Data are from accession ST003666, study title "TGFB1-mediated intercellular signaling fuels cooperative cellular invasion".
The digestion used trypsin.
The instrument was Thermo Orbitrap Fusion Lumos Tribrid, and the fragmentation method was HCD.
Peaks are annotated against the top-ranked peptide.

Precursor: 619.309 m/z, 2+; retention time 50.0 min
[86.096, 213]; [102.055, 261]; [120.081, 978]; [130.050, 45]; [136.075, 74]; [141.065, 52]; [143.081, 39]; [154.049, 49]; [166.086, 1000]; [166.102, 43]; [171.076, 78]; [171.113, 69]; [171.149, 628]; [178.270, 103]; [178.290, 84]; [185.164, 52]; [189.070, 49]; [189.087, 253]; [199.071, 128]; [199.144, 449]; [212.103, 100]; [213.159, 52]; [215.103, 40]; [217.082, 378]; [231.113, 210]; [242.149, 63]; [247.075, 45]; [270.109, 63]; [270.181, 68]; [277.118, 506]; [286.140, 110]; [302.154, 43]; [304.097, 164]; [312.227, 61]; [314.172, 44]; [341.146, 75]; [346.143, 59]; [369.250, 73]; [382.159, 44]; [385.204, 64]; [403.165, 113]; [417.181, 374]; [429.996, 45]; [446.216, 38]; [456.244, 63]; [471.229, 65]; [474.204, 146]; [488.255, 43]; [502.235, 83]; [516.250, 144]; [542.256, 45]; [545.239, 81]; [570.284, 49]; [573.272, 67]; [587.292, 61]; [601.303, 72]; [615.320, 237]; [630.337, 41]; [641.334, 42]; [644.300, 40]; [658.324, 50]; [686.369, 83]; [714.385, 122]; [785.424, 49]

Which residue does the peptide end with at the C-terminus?
Phenylalanine [F].

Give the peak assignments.
166.086 [y1+ +F], 382.159 [y3+ +SE], 199.144 [b2+ +VV], 312.227 [b3+ +I], 369.250 [b4+ +G], 615.320 [b6+ +MD], 714.385 [b7+ +V], 785.424 [b8+ +A], 277.118 [y2-H2O+], 171.149 [a2+], 143.081 [AA internal], 171.113 [IG internal], 185.164 [VI-CO internal], 189.070 [GM internal], 189.087 [SE-CO internal], 199.071 [SE-H2O internal], 213.159 [VI internal], 215.103 [DV internal], 217.082 [SE internal], 242.149 [VAA internal], 247.075 [MD internal], 270.181 [VIG internal], 286.140 [DVA internal], 302.154 [IGM internal], 304.097 [GMD internal], 346.143 [MDV internal], 403.165 [GMDV internal], 417.181 [IGMD internal], 86.096 [immonium L/I], 102.055 [immonium E], 120.081 [immonium F]

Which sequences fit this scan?
VVIGMDVAASEF
Confidence: high
Runners-up: n/a

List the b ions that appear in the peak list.
b2, b3, b4, b6, b7 and b8.

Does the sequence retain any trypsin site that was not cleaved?
Count: 0.